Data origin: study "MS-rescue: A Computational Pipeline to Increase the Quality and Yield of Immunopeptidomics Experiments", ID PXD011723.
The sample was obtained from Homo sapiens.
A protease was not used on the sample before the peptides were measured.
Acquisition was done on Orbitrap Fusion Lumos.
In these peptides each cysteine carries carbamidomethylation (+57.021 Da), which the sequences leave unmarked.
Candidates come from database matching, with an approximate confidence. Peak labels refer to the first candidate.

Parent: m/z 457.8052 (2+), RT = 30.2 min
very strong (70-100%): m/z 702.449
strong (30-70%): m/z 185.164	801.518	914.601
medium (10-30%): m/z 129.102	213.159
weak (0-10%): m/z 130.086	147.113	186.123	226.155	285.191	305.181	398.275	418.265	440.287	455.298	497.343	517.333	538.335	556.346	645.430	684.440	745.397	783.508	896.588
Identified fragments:
129.102,y1-H2O
130.086,y1-NH3
147.113,y1
185.164,a2
186.123,int(GK)
213.159,b2
285.191,int(VGK)
305.181,y3
398.275,b4
418.265,y4
497.343,b5
517.333,y5
645.430,y6
684.440,y7-H2O
702.449,y7
783.508,y8-H2O
801.518,y8
914.601,precursor
Proposed sequence: IVGKVIGTK
Probability: 99%
Close rivals: none found
Elemental formula: C42H79N11O11; Calculated monoisotopic mass: 913.5961 Da; Precursor error: -0.2 ppm; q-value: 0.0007; Taxon: Homo sapiens; Residues the ladder does not order: G7-T8